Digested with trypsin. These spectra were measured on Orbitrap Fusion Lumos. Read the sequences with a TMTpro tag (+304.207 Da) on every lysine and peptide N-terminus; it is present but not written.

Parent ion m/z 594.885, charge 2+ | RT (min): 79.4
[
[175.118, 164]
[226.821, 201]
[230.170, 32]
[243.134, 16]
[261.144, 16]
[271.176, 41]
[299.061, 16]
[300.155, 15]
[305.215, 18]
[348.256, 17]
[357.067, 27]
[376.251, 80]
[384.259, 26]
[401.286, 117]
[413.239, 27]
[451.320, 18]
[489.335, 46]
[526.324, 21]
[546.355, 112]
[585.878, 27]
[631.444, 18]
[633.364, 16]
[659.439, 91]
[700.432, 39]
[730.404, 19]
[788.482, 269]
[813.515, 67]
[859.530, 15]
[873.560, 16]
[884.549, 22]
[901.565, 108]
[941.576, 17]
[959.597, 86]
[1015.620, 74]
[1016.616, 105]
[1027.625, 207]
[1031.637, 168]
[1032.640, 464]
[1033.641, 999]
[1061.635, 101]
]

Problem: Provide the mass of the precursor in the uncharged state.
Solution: (m/z − 1.00728) × 2 = 1187.755 Da.

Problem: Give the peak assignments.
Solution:
175.118 → y1 +R
401.286 → y3 +LL
700.432 → y6 +GIE
813.515 → y7 +L
376.251 → b1 +A
489.335 → b2 +L
546.355 → b3 +G
659.439 → b4 +I
788.482 → b5 +E
901.565 → b6 +L
271.176 → y2-NH3
384.259 → y3-NH3
348.256 → a1
631.444 → a4
585.878 → precursor-H2O++
300.155 → int. GIE
413.239 → int. LGIE
305.215 → intact tag

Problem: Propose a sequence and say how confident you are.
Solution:
1) ALGIELLR [very strong, 99%]

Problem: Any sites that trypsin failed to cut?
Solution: It has none.